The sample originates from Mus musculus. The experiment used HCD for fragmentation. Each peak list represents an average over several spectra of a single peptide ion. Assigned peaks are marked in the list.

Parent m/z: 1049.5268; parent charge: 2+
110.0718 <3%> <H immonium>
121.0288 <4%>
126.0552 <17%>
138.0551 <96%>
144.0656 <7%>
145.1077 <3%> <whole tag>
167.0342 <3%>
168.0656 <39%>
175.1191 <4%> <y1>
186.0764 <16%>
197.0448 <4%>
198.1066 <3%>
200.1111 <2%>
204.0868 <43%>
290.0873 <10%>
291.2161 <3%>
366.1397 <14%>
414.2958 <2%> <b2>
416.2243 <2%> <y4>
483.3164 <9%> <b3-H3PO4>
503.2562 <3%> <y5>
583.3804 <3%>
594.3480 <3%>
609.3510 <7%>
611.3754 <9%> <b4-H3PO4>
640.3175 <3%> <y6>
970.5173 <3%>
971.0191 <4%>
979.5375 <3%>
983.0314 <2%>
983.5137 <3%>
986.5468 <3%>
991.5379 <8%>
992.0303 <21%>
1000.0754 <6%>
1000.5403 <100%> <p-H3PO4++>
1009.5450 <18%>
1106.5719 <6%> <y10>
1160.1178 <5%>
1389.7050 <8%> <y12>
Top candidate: [iTRAQ4plex]-RLS[Phospho]QPWPLQQHSGPSR [very strong]
Mods: an iTRAQ 4-plex tag on the N-terminus and phosphorylation on S3; Formula: C86[13C]3H141N29[15N]O27P; Explained intensity: 30%; Cleavages seen: 7 of 15; Protein: Latent-transforming growth factor beta-binding protein 2 (Ltbp2, O08999); Location: 268-283; Organism: Mus musculus